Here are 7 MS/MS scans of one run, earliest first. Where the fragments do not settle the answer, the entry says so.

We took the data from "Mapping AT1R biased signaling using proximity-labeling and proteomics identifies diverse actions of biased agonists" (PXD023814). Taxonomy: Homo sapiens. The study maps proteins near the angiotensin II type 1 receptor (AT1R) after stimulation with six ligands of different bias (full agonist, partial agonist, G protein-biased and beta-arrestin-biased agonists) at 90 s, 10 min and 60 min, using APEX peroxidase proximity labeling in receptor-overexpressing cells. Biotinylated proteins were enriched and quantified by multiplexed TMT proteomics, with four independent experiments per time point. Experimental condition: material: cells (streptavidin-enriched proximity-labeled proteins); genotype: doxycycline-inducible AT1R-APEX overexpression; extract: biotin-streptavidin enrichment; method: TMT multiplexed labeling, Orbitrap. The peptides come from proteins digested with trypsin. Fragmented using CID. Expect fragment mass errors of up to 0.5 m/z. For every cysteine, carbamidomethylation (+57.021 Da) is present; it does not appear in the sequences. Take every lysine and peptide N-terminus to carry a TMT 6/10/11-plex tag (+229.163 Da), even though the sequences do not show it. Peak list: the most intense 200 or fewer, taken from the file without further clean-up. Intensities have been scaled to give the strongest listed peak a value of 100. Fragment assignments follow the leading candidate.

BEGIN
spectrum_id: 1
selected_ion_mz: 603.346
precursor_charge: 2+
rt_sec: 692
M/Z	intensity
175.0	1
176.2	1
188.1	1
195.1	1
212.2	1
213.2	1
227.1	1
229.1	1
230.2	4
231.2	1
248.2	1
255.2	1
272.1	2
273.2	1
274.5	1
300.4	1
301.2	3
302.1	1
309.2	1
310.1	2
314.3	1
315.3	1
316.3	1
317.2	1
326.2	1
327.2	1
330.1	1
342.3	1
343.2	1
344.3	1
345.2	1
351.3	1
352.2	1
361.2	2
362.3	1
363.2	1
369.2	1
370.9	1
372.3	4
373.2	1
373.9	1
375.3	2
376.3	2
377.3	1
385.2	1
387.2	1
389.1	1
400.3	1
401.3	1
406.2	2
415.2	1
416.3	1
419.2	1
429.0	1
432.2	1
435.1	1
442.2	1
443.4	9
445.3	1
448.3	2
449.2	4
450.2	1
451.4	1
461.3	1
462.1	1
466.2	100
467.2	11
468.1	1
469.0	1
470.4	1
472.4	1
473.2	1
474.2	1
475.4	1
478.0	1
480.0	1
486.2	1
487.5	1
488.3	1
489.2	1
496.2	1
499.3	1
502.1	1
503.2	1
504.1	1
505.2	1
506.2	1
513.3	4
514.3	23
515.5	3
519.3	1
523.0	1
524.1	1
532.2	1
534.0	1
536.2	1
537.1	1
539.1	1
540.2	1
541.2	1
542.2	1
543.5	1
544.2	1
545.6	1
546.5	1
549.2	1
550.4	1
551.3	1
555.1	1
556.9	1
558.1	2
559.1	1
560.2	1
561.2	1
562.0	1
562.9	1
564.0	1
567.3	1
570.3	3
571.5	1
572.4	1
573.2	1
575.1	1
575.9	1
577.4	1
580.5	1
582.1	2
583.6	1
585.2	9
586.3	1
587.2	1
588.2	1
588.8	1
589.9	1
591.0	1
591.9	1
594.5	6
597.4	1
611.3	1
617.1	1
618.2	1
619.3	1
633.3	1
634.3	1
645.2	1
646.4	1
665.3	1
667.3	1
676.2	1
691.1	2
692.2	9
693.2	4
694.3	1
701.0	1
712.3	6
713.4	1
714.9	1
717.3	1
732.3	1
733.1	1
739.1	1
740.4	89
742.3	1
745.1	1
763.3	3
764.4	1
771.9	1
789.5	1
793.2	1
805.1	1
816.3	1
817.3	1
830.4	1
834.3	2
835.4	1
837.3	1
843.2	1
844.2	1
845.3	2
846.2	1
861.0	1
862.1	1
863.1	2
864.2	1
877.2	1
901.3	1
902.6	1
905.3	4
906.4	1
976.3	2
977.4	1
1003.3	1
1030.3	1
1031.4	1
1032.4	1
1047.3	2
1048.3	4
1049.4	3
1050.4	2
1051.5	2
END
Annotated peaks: 466.2 y4 | 692.2 y6 | 763.3 y7 | 834.3 y8 | 905.3 y9 | 301.2 b1 | 372.3 b2 | 443.4 b3 | 514.3 b4 | 740.4 b6 | 449.2 y4-17 | 712.3 a6 | 373.2 b2 M+1 | 450.2 y4-17 M+1 | 467.2 y4 M+1 | 693.2 y6 M+1 | 764.4 y7 M+1 | 835.4 y8 M+1 | 906.4 y9 M+1
Matches:
1) AAAAPEPPPR [99%]
Modifications: only the fixed ones
Monoisotopic mass: 1204.6767 Da
Order taken from the database: P5-E6, P7-R10

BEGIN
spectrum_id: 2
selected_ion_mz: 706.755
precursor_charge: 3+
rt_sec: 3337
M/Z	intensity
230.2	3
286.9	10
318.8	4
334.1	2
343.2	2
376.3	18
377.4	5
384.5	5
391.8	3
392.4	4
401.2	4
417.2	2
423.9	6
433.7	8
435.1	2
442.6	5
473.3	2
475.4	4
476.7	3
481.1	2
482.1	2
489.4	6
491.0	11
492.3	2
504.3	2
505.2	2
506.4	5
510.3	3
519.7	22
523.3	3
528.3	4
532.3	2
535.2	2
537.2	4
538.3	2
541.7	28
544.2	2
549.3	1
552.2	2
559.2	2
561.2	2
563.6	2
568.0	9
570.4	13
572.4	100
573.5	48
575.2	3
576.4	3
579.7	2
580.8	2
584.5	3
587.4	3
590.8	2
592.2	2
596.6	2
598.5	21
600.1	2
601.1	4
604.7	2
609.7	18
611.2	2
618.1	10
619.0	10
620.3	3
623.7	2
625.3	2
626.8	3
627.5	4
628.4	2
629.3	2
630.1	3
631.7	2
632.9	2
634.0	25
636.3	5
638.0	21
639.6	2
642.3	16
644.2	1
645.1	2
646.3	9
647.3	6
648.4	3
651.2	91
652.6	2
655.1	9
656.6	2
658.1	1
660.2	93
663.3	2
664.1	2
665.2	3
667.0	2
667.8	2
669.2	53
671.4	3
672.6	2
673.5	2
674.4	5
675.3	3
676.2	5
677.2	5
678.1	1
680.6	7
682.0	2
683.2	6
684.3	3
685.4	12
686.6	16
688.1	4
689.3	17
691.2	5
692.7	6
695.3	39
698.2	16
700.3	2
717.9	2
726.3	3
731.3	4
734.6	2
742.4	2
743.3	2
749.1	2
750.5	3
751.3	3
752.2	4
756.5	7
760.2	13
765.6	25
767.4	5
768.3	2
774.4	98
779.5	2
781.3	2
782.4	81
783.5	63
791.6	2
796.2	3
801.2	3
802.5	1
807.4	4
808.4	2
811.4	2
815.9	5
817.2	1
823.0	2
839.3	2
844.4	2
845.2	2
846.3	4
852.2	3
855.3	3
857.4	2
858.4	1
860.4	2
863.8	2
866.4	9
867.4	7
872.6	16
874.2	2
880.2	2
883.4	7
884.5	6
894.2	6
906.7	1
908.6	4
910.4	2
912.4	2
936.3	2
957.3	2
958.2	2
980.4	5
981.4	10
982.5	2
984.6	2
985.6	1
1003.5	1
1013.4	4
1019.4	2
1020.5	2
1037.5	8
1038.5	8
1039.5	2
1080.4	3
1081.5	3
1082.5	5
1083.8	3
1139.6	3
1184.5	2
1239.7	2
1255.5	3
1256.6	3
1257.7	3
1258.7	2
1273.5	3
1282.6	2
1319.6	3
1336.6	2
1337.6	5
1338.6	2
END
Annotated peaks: 376.3 y1 | 475.4 y2 | 572.4 y3 | 286.9 y3(2+) | 685.4 y4 | 782.4 y5 | 984.6 y7 | 541.7 y8(2+) | 537.2 b3 | 636.3 b4 | 767.4 b5 | 866.4 b6 | 491.0 b7(2+) | 1037.5 b8 | 519.7 b8(2+) | 568.0 b9(2+) | 1336.6 b11 | 669.2 b11(2+) | 774.4 b13(2+) | 609.7 b10-18(2+) or b10-17(2+) | 660.2 b11-18(2+) or b11-17(2+) | 377.4 y1 M+1 | 538.3 b3 M+1 | 573.5 y3 M+1 | 768.3 b5 M+1 | 985.6 y7 M+1
Matches:
1) LGHVMVNGPTTPIPVK [99%]
Modifications: only the fixed ones
Monoisotopic mass: 2117.2437 Da
Order taken from the database: L1-H3

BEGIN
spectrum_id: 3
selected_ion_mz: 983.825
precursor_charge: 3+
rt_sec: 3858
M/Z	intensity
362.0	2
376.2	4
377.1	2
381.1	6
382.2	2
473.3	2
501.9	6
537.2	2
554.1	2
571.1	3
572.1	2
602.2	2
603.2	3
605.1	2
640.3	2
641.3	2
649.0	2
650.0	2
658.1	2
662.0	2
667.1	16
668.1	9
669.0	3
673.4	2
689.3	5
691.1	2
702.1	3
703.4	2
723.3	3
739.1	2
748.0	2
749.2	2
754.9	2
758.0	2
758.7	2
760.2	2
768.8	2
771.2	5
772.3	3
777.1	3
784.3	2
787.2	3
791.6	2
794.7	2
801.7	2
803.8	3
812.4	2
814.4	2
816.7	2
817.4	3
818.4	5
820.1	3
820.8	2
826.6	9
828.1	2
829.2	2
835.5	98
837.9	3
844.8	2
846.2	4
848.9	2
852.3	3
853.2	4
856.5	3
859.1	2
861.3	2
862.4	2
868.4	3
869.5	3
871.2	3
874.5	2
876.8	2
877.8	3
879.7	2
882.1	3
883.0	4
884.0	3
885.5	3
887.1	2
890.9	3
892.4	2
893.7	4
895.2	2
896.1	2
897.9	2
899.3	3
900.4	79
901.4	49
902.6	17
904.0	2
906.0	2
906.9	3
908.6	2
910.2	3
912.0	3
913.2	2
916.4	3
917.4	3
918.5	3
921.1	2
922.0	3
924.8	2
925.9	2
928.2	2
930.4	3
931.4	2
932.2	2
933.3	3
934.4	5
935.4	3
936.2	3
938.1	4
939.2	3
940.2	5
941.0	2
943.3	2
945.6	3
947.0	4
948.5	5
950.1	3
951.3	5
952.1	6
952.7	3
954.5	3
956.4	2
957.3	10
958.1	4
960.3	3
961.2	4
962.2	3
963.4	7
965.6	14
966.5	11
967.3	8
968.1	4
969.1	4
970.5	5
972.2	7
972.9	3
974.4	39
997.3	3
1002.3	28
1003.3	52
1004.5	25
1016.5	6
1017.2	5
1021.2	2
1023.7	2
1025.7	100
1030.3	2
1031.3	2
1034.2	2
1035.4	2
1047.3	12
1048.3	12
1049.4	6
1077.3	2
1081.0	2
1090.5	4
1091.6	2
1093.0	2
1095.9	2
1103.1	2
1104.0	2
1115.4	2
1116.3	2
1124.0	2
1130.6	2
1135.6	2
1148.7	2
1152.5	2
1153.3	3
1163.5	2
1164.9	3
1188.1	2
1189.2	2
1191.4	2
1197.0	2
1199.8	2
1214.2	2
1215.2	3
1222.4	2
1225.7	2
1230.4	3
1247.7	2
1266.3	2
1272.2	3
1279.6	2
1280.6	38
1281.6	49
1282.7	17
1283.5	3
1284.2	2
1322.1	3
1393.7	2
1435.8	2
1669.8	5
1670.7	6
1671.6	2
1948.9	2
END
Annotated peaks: 1003.3 y9 | 1230.4 y11 | 1669.8 y16 | 835.5 y16(2+) | 1025.7 y20(2+) | 1280.6 b10 | 974.4 b17(2+) | 826.6 y16-18(2+) or y16-17(2+) | 900.4 b6 or y17(2+) | 1004.5 y9 M+1 | 1670.7 y16 M+1
Matches:
1) LLDSLEPPGEPGPSTNIPEN(+0.98)DTVDGR [30%]
2) something else [70%]

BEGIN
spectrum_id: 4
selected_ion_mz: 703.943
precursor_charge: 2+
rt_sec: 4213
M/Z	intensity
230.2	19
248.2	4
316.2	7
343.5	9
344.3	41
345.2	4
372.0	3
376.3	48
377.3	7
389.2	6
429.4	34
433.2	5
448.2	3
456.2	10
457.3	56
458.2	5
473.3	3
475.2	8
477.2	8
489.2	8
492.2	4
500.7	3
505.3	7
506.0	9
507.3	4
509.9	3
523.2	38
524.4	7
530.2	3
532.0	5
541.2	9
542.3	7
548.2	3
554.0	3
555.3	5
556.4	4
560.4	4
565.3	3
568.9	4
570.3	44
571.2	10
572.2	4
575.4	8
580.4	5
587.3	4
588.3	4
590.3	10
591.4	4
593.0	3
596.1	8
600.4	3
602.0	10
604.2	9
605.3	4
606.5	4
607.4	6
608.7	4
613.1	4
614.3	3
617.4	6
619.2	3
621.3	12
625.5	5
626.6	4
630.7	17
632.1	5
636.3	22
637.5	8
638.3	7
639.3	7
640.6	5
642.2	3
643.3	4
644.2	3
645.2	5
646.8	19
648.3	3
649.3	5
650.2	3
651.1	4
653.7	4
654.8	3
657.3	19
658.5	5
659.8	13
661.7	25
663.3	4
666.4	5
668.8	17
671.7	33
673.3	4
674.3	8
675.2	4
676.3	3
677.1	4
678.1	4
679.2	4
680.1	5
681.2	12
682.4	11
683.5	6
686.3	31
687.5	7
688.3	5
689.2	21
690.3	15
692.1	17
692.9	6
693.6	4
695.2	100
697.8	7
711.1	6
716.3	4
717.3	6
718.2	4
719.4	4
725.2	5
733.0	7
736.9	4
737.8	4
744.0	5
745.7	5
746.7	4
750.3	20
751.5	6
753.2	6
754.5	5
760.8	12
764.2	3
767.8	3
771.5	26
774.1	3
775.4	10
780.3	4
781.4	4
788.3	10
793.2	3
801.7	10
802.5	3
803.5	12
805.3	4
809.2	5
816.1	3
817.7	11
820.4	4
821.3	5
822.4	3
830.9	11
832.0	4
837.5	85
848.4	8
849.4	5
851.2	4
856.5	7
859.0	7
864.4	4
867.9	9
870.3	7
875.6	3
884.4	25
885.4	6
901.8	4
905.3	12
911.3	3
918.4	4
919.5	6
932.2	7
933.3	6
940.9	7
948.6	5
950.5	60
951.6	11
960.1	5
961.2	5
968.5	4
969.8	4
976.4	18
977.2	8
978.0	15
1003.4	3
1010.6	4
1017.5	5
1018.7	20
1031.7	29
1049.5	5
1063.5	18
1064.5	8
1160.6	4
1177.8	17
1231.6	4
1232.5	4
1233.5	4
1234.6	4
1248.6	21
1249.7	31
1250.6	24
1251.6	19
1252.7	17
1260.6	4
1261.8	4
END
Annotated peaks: 376.3 y1 | 523.2 y2 | 636.3 y3 | 750.3 y4 | 837.5 y5 | 950.5 y6 | 1063.5 y7 | 344.3 b1 | 457.3 b2 | 570.3 b3 | 657.3 b4 | 771.5 b5 | 884.4 b6 | 429.4 a2 | 695.2 prec-18(2+) | 377.3 y1 M+1 | 458.2 b2 M+1 | 524.4 y2 M+1 | 571.2 b3 M+1 | 658.5 b4 M+1 | 751.5 y4 M+1 | 885.4 b6 M+1 | 951.6 y6 M+1 | 1064.5 y7 M+1
Matches:
1) NIISNLFK [99%]
Modifications: only the fixed ones
Monoisotopic mass: 1405.8699 Da
Order taken from the database: none

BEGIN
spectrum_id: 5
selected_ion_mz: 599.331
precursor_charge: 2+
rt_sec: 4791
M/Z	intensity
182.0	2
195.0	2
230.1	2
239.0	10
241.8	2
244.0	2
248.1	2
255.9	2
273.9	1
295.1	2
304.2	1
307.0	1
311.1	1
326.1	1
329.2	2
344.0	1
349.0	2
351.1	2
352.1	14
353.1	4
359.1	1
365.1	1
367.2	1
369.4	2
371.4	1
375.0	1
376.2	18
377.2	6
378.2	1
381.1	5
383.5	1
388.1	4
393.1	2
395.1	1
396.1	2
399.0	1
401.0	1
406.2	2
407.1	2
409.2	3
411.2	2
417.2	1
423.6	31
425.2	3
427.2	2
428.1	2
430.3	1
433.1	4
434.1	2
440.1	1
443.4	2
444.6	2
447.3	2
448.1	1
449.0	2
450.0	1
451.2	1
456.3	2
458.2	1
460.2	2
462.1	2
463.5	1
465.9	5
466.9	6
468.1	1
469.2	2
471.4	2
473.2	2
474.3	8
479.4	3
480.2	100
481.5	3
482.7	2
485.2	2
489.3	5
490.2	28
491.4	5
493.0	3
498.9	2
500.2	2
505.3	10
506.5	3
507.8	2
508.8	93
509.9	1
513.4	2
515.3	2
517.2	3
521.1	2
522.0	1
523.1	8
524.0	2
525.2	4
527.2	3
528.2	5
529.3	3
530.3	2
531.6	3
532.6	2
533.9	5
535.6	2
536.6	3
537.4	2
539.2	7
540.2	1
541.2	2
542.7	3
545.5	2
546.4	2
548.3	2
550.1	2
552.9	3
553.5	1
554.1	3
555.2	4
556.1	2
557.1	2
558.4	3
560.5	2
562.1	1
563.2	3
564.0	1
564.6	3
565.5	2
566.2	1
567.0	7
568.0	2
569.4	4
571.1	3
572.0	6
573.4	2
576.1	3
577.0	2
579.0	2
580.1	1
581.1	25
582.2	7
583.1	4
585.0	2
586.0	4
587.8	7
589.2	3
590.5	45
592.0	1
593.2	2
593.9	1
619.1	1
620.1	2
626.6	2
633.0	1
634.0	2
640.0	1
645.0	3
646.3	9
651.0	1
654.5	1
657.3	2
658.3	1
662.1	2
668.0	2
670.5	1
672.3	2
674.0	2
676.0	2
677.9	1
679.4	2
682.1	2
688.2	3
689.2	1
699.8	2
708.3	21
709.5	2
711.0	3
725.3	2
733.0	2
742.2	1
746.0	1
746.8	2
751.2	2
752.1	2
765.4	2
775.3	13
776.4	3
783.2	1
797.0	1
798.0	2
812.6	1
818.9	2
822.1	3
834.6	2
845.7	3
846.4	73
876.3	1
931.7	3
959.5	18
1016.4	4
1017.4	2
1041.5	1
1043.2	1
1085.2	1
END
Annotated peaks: 182.0 y1 | 239.0 y2 | 352.1 y3 | 554.1 y5 | 708.3 y7 | 490.2 b2 | 775.3 b5 | 846.4 b6 | 959.5 b7 | 590.5 prec-18(2+) | 353.1 y3 M+1 | 491.4 b2 M+1 | 709.5 y7 M+1 | 776.4 b5 M+1
Matches:
1) FLPGMAIGY [99%]
Modifications: only the fixed ones
Monoisotopic mass: 1196.6467 Da
Order taken from the database: F1-L2, P3-G4

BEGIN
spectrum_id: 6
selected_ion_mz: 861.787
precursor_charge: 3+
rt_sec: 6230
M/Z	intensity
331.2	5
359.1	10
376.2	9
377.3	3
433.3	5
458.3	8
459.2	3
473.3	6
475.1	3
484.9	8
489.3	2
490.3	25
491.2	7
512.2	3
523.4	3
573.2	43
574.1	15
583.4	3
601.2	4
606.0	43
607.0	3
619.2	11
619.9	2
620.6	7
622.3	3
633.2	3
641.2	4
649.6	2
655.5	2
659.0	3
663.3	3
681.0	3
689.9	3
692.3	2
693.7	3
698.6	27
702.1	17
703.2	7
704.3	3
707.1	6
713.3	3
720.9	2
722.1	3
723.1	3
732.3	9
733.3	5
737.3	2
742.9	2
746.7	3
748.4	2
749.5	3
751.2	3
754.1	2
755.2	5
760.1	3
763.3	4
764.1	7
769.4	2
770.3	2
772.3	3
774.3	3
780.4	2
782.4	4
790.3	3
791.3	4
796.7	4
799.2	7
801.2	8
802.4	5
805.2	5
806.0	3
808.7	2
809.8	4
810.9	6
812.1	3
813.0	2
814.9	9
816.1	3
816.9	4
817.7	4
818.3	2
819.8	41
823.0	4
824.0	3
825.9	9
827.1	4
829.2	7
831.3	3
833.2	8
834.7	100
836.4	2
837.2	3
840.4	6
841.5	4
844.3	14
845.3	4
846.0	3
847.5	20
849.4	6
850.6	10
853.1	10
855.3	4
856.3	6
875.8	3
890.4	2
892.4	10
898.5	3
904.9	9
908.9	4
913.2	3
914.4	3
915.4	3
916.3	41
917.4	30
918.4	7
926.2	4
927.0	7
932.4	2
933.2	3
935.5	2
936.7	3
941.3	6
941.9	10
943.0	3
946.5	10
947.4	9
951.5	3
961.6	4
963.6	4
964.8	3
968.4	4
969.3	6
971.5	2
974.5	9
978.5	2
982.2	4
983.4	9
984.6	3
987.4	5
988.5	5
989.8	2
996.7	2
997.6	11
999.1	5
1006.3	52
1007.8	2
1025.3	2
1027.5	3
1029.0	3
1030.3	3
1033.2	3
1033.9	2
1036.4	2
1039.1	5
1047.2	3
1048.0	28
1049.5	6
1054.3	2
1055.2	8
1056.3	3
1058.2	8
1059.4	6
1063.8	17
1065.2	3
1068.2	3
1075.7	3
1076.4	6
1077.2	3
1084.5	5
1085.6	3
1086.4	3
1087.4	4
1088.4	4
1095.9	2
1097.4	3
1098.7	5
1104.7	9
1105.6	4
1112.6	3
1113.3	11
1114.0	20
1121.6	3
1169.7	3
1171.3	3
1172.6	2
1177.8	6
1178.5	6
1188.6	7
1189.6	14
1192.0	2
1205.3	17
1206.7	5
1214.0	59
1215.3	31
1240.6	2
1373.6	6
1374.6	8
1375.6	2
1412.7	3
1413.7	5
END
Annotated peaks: 376.2 y1 | 433.3 y2 | 490.3 y3 | 619.2 y4 | 732.3 y5 | 946.5 y7 | 606.0 y9(2+) | 1412.7 y11 | 834.7 y14(2+) | 892.4 y15(2+) | 941.9 y16(2+) | 1006.3 y17(2+) | 1063.8 y18(2+) | 1113.3 y19(2+) | 359.1 b1 | 458.3 b2 | 573.2 b3 | 702.1 b4 | 916.3 b6 | 987.4 b7 | 1373.6 b11 | 819.8 b13(2+) | 983.4 b16(2+) | 1104.7 b19(2+) | 825.9 y14-17(2+) or y14-18(2+) | 377.3 y1 M+1 | 491.2 y3 M+1 | 574.1 b3 M+1 | 703.2 b4 M+1 | 733.3 y5 M+1 | 917.4 b6 M+1
Matches:
1) EVDEVDAALSDLEITLEGGK with a sodium ion in place of a proton (+21.982 Da) (unlocalised) [90%]

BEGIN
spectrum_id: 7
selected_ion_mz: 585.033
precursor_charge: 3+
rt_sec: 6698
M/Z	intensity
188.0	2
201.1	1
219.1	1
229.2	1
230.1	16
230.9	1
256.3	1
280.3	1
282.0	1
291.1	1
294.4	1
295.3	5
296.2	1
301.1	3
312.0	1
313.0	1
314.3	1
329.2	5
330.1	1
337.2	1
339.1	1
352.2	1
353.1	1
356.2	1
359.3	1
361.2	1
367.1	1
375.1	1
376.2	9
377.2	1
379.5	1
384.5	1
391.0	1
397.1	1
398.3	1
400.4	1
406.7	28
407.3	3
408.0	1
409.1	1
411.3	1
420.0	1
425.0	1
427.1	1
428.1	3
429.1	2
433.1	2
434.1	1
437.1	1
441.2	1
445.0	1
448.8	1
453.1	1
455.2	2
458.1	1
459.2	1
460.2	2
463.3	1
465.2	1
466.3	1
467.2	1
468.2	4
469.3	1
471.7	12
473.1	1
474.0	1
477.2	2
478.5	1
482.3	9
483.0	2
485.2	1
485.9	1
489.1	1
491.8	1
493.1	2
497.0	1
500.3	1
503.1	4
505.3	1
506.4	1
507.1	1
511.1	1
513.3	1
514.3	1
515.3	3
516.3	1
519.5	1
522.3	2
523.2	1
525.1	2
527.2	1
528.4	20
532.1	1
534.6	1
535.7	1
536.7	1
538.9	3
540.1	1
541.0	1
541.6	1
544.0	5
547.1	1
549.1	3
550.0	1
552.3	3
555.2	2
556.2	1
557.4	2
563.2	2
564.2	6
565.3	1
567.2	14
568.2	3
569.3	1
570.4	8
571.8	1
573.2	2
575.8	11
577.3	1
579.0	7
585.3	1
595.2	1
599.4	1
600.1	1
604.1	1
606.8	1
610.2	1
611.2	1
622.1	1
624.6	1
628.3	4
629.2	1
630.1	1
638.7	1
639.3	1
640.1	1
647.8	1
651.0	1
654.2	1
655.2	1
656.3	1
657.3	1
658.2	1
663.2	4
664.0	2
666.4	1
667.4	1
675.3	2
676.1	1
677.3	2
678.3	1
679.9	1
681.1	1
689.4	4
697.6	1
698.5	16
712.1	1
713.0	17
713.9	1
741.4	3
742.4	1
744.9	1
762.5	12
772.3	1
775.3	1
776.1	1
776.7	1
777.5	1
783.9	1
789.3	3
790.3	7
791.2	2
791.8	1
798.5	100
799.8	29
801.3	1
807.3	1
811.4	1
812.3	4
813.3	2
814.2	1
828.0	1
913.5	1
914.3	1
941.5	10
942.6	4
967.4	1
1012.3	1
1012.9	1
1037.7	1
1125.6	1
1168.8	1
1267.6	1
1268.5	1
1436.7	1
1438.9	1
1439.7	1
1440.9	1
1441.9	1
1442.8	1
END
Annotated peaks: 376.2 y1 | 477.2 y2 | 564.2 y3 | 677.3 y4 | 941.5 y6 | 471.7 y6(2+) | 663.2 y10(2+) | 713.0 y11(2+) | 329.2 b1 | 428.1 b2 | 515.3 b3 | 628.3 b4 | 741.4 b5 | 406.7 b6(2+) | 482.3 b7(2+) | 538.9 b8(2+) | 689.4 b11(2+) | 460.2 y2-17 | 301.1 a1 | 579.0 prec-18(3+) | 377.2 y1 M+1 | 516.3 b3 M+1 | 565.3 y3 M+1 | 629.2 b4 M+1 | 678.3 y4 M+1 | 742.4 b5 M+1 | 942.6 y6 M+1
Matches:
1) VVSIIAELLSTK plus a sodium ion in place of a proton (+21.982 Da), site not determined [90%]